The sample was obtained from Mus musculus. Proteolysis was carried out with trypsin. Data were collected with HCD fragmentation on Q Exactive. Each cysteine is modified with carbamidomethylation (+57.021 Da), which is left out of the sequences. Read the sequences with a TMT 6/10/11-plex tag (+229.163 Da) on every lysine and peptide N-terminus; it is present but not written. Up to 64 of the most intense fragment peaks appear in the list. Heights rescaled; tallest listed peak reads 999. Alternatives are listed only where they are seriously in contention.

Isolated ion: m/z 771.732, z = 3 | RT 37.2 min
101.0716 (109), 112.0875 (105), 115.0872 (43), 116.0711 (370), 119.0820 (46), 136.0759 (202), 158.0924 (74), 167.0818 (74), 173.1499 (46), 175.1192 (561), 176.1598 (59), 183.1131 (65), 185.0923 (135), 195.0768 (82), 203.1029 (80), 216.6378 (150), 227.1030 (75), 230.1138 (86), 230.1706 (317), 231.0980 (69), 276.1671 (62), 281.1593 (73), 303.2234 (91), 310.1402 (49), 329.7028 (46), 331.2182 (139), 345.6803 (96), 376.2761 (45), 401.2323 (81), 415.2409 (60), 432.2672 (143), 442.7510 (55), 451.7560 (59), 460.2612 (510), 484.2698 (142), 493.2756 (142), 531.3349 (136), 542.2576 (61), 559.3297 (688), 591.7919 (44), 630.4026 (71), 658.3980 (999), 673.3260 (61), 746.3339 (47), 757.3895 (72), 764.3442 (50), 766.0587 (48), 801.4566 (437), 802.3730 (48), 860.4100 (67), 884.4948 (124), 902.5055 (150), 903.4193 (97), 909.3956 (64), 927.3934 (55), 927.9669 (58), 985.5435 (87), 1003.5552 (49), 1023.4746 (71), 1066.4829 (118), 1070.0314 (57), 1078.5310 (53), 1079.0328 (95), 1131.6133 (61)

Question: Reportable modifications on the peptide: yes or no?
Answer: Yes, report methylation on E5.

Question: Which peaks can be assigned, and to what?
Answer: immonium Q 101.07; immonium R-NH3 112.09; immonium Y 136.08; y1-NH3+ 158.09; y1+ 175.12; int. TT-H2O 185.09; int. TT 203.10; y3++ 216.64; int. TQ 230.11; cleaved tag 230.17; int. TE 231.10; y4++ 281.16; a1+ 303.22; b1+ 331.22; y5++ 345.68; y3-NH3+ 415.24; y3+ 432.27; b2+ 460.26; a3+ 531.33; y8++ 542.26; b3+ 559.33; y9++ 591.79; a4+ 630.40; b4+ 658.40; y5-NH3+ 673.33; parent-NH3+++ 766.06; b5+ 801.46; y6-NH3+ 802.37; b6-H2O+ 884.49; b6+ 902.51; y7-NH3+ 903.42; b7-H2O+ 985.54; b7+ 1003.56; y8-NH3+ 1066.48; b16++ 1070.03; b8+ 1131.61

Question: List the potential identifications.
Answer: TEVVE(+14.02)TTQVYTEEETRR (probable, 90%)

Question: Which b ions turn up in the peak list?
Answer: b1, b2, b3, b4, b5, b6, b7, b8 and b16.